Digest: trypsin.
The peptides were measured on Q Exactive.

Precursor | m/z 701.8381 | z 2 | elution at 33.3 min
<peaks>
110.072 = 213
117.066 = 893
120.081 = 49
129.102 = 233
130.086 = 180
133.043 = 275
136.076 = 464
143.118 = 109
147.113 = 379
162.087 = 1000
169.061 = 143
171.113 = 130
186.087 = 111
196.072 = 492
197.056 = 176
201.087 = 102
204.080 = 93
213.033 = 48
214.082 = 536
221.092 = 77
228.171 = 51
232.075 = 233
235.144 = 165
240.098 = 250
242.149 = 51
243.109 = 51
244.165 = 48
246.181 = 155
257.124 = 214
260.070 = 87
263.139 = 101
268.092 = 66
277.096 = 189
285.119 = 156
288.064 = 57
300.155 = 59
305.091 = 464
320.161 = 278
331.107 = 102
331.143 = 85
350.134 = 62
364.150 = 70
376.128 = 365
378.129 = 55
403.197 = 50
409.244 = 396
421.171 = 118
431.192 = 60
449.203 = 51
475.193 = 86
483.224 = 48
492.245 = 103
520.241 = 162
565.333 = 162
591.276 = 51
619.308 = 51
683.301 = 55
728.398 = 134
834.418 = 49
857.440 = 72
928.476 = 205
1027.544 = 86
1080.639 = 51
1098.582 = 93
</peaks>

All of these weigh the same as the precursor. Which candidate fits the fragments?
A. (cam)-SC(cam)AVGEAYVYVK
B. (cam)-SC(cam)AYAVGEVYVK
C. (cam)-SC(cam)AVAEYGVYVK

Chosen: C ((cam)-SC(cam)AVAEYGVYVK).

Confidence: 0.85
Peak annotations: a1 117.066; Imm-Y 136.076; b2 305.091; y3 409.244; y1 147.113; b3 376.128; int YGV 320.161; Imm-C(cam) 133.043; y1-H2O 129.102; y8 928.476; a2 277.096; y1-NH3 130.086; y5 565.333; y2 246.181; y6 728.398; int AEYG 421.171; y10 1098.582; b4 475.193; y9 1027.544; int C(cam)AV 331.143; y7 857.440; int AEY 364.150; int EYG 350.134; int VAE 300.155; int AVA 242.149; y2-H2O 228.171; int EYGV 449.203; int YGVY 483.224